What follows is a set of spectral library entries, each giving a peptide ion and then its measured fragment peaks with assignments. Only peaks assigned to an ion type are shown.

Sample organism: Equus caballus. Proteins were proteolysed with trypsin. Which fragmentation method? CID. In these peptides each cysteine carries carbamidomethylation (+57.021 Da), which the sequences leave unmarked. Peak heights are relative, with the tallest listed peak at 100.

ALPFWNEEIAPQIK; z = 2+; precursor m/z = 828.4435
70.065	18	imm. P
84.080	2	imm. K-NH3
86.095	7	imm. L/I
102.055	2	imm. E
120.081	2	imm. F
129.101	2	y1-H2O
147.112	9	y1
157.134	11	a2
159.090	2	imm. W
185.129	15	b2
226.118	3	internal PQ
245.127	7	internal PF
260.194	6	y2
282.180	4	b3
301.126	2	internal WN
401.251	4	a4
429.249	3	b4
431.208	2	internal PFW
485.309	24	y4
545.247	6	internal PFWN
556.347	18	y5
605.811	2	y10-NH3²⁺
614.326	3	y10²⁺
615.328	5	b5
669.427	3	y6
674.289	3	internal PFWNE
729.372	4	b6
736.383	99	y12²⁺
736.884	100	y12²⁺ 13C
798.471	6	y7
927.517	4	y8
970.429	3	b8-NH3
987.460	4	b8
1041.554	9	y9
1100.540	3	b9
1171.581	3	b10
1227.632	8	y10
1471.752	2	y12
Reliability: 0.99

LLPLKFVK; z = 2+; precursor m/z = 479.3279
70.064	14	imm. P
86.095	56	imm. L/I
120.081	4	imm. F
130.086	5	y1-NH3
147.112	8	y1
199.181	74	a2
211.143	3	internal LP
227.175	52	b2
366.243	100	y6²⁺
393.247	11	y3
422.786	4	y7²⁺
486.308	5	internal PLKF
521.337	3	y4
585.376	8	internal PLKFV
634.419	6	y5
712.481	1	b6
731.485	43	y6
Reliability: 0.99

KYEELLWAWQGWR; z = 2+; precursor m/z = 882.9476
84.081	100	imm. K-NH3
101.070	30	imm. Q
175.118	64	y1
292.162	22	b2
546.271	24	y4
663.329	20	b5
732.361	42	y5
776.409	57	b6
934.490	25	a7
962.494	23	b7
1102.545	49	y8
1344.701	27	y10
Reliability: 0.99